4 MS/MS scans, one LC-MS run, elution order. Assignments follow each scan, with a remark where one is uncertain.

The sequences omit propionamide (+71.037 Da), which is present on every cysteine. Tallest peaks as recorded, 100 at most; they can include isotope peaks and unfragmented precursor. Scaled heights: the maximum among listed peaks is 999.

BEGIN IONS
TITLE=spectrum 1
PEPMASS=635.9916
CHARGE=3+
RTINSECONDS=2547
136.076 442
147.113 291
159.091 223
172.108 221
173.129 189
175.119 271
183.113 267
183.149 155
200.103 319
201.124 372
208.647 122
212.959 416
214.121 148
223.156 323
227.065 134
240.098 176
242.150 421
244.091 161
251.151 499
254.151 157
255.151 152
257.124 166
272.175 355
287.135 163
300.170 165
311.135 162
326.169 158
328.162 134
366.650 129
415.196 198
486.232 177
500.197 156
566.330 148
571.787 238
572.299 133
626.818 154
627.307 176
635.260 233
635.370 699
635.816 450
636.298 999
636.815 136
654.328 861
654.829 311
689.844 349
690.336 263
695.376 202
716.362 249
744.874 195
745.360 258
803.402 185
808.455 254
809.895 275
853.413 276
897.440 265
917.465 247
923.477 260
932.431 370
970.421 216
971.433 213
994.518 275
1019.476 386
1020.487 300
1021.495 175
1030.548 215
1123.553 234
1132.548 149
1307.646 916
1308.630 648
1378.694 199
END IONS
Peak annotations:
| m/z | ion |
|---|---|
| 1307.65 | y11+ |
| 654.33 | y11++ |
| 136.08 | imm. Y |
| 201.12 | b2+ |
| 689.84 | y12++ |
| 654.83 | y11++ 13C |
| 147.11 | y1+ |
| 853.41 | y15++ |
| 994.52 | y8+ |
| 183.11 | b2-H2O+ |
| 923.48 | y7+ |
| 745.36 | y13-NH3++ |
| 808.46 | y6+ |
| 1123.55 | y9+ |
| 695.38 | y5+ |
| 1378.69 | y12+ |
| 415.20 | int. SAQQ |
| 744.87 | y13-H2O++ |
| 173.13 | a2+ |
| 287.14 | int. SAQ |
| 254.15 | b3-H2O+ |
| 500.20 | int. PSEAD |
| 566.33 | y4+ |
| 328.16 | int. AQQ |
Matches:
- ISAQQAPSEADLEQYKK	99%
Modified residues: none
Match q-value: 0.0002
Taxon: Bos taurus

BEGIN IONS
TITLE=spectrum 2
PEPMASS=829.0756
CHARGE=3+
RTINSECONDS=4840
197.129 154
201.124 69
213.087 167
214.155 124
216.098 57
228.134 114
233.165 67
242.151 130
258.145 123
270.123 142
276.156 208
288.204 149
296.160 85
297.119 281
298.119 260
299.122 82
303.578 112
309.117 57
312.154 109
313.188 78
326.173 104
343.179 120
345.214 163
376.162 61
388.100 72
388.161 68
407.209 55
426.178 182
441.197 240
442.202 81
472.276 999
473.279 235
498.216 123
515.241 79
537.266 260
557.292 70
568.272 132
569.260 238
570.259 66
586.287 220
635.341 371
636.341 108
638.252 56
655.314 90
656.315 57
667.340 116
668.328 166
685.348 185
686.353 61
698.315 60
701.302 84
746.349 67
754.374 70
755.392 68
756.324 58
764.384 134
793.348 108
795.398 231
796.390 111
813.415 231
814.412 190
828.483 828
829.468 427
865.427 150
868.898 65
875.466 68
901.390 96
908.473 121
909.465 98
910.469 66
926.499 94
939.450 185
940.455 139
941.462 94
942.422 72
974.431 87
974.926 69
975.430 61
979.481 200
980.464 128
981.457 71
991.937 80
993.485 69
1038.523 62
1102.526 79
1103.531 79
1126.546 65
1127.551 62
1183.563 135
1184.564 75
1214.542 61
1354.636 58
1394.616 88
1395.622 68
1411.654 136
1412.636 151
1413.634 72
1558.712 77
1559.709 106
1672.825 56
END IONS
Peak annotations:
| m/z | ion |
|---|---|
| 795.40 | b8-H2O+ |
| 813.42 | b8+ |
| 814.41 | b8+ 13C |
| 685.35 | b6+ |
| 668.33 | b6-NH3+ |
| 865.43 | y16++ |
| 908.47 | b9-H2O+ |
| 343.18 | b6++ |
| 667.34 | b6-H2O+ |
| 796.39 | b8-NH3+ |
| 1559.71 | y14+ |
| 926.50 | b9+ |
| 655.31 | b13-NH3++ |
| 557.29 | b5+ |
| 201.12 | b2+ |
| 686.35 | b6+ 13C |
| 1672.83 | y15+ |
| 407.21 | b8++ |
Matches:
- SLREAQAGLAEAQ[Deamidated]EDLEAERAAR	40%

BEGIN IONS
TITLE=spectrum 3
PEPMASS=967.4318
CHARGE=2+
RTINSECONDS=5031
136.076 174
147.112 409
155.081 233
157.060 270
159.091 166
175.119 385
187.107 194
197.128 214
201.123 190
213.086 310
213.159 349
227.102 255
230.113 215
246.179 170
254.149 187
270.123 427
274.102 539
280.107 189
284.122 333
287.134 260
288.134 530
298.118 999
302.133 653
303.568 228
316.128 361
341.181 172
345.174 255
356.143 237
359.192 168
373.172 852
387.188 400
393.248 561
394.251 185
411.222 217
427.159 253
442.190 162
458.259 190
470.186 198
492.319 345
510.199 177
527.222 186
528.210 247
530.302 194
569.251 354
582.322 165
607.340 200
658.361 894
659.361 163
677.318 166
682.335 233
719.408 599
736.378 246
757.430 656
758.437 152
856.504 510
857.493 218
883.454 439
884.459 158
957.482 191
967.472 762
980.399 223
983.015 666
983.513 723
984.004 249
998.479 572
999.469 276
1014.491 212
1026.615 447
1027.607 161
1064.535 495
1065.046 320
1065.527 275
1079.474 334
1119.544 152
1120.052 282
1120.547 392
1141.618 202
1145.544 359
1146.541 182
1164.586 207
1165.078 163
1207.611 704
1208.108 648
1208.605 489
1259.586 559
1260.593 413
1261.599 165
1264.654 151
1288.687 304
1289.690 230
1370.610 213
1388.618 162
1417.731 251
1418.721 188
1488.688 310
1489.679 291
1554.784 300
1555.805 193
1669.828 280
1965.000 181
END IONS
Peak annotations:
| m/z | ion |
|---|---|
| 298.12 | b2-H2O+ |
| 998.48 | y8+ |
| 393.25 | y3+ |
| 1259.59 | y10+ |
| 288.13 | a2+ |
| 883.45 | y7+ |
| 1260.59 | y10+ 13C |
| 147.11 | y1+ |
| 316.13 | b2+ |
| 1145.54 | y9+ |
| 492.32 | y4+ |
| 1488.69 | y12+ |
| 1489.68 | y12+ 13C |
| 427.16 | b3-H2O+ |
| 528.21 | b4-H2O+ |
| 736.38 | y6+ |
| 1370.61 | y11-NH3+ |
| 607.34 | y5+ |
| 394.25 | y3+ 13C |
| 1146.54 | y9+ 13C |
| 246.18 | y2+ |
| 159.09 | imm. W |
| 1261.60 | y10+ 13C2 |
| 884.46 | y7+ 13C |
Matches:
- EWETQNFDFEDVFVK at M+1	90%
Modified residues: none
Taxon: Bos taurus

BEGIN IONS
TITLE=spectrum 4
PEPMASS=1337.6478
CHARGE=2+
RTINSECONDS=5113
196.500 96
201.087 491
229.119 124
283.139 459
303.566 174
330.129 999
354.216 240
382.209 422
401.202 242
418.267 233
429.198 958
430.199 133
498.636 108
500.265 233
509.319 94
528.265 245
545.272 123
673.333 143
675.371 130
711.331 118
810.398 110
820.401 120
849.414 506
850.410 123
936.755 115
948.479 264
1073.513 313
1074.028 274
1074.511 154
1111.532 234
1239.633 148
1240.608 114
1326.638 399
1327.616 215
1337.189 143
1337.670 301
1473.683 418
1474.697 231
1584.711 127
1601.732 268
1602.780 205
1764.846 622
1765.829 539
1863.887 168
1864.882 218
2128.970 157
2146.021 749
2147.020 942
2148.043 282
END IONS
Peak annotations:
| m/z | ion |
|---|---|
| 330.13 | b3+ |
| 429.20 | b4+ |
| 2147.02 | y18+ 13C |
| 2146.02 | y18+ |
| 1764.85 | y14+ |
| 849.41 | y7+ |
| 201.09 | b2+ |
| 283.14 | int. PNA |
| 382.21 | int. VPNA |
| 1473.68 | y12+ |
| 1326.64 | y11+ |
| 1073.51 | y18++ |
| 948.48 | y8+ |
| 528.27 | b5+ |
| 401.20 | a4+ |
| 1111.53 | y9+ |
| 418.27 | y4+ |
| 1474.70 | y12+ 13C |
| 1864.88 | y15+ 13C |
| 1863.89 | y15+ |
| 2128.97 | y18-NH3+ |
| 673.33 | int. PNAVYQ |
| 430.20 | b4+ 13C |
| 675.37 | y6+ |
| 229.12 | int. EV |
| 545.27 | int. PNAVY |
| 850.41 | y7+ 13C |
| 810.40 | b8+ |
Matches:
- AEEVVPNAVYQFSQYVCEQTGLK at M+1	99%
Modified residues: only the fixed ones
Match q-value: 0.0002
Taxon: Bos taurus

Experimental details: The biological source of the sample is Bos taurus. Conditions of this sample: strain: German Holstein; material: kidney cortex and medulla; medium: total mixed ration, 15% crude protein. The digesting enzyme was trypsin. Instrument used: Q Exactive HF.